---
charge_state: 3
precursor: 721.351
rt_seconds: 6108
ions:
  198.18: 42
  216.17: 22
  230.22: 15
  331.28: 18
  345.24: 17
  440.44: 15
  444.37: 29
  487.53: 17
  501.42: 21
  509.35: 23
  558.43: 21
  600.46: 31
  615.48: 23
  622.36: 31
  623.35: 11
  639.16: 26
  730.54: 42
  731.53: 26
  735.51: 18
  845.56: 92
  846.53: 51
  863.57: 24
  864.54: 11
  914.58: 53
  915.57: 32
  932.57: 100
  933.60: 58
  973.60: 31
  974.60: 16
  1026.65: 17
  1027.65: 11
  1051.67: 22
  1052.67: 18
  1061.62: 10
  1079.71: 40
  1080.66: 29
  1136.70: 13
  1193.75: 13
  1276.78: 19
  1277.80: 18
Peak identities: 509.35 -> y4, 622.36 -> y5, 735.51 -> y6, 863.57 -> y7, 1026.65 -> y8, 440.44 -> b2, 600.46 -> b3, 845.56 -> b5, 973.60 -> b6, 487.53 -> b6^2+, 1136.70 -> b7, 914.58 -> b13^2+, 623.35 -> y5 iso1, 846.53 -> b5 iso1, 864.54 -> y7 iso1, 974.60 -> b6 iso1, 1027.65 -> y8 iso1
Candidate: [TMT6plex]-PLC[Carbamidomethyl]MNQYYQILSSC[Carbamidomethyl]R
Est. probability: 99%
Modifications: a TMT 6/10/11-plex tag on the N-terminus, carbamidomethylation on C3 and carbamidomethylation on C14
Calculated mass: 2161.0321 Da
Protein: Carnitine O-acetyltransferase (CRAT, P43155)
Measured neutral mass: 2161.031 Da

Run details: The sample under study is from Homo sapiens. Digestion was done with trypsin. MS instrument: Orbitrap Fusion | fragmentation: HCD. Fragment tolerance: 0.5 m/z.